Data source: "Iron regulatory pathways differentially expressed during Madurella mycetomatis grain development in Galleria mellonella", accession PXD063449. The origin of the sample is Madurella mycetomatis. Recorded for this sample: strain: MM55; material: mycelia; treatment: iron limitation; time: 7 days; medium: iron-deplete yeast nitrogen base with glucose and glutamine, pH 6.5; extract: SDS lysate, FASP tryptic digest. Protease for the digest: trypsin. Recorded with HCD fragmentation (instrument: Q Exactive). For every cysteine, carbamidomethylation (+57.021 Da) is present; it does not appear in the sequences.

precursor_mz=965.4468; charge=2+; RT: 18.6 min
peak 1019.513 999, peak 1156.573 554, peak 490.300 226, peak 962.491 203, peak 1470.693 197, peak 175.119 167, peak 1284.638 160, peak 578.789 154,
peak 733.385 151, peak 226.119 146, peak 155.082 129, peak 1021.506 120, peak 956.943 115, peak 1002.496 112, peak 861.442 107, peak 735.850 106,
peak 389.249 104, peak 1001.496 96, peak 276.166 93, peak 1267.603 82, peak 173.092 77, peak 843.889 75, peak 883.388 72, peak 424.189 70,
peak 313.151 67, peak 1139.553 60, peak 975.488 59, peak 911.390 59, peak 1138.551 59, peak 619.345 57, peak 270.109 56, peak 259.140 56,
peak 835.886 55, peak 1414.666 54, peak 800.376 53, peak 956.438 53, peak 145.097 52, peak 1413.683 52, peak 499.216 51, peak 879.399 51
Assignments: y9+ 1019.513, y10+ 1156.573, y4+ 490.300, y8+ 962.491, y13+ 1470.693, y1+ 175.119, y11+ 1284.638, y10++ 578.789, y6+ 733.385, b3-H2O+ 226.119, b2-H2O+ 155.082, parent-NH3++ 956.943, y9-NH3+ 1002.496, y7+ 861.442, y13++ 735.850, y3+ 389.249, y9-H2O+ 1001.496, y2+ 276.166, y11-NH3+ 1267.603, b2+ 173.092, y15++ 843.889, a9+ 883.388, b4-H2O+ 313.151, y10-NH3+ 1139.553, b9+ 911.390, y10-H2O+ 1138.551, y5+ 619.345, y2-NH3+ 259.140, y14++ 800.376, parent-H2O++ 956.438, a2+ 145.097, y12+ 1413.683, b6-H2O+ 499.216, y16++ 879.399
Top candidate: ATASEGEQHGTQNETLTR (99%)
Molecular formula: C76H124N26O33
Calculated mass: 1928.8824 Da
Protein: Tropomyosin-1 (MMYC01_205753, A0A175W2K5)
Neutral mass: 1928.879 Da
Order not shown by the fragments: A1-T2